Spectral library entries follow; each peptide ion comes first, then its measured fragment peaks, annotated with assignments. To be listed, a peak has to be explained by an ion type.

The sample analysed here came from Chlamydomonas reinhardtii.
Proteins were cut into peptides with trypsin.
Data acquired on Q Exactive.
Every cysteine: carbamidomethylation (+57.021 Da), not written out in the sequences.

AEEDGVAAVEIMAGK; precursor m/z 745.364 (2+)
519.31 ... 28 <y5> / 583.24 ... 32 <b6-18> / 601.25 ... 67 <b6> / 648.34 ... 54 <y6> /
725.31 ... 34 <b8-18> / 747.41 ... 72 <y7> / 818.44 ... 77 <y8> / 889.47 ... 100 <y9> /
1045.56 ... 17 <y11> / 1160.59 ... 23 <y12>
ID confidence: 0.99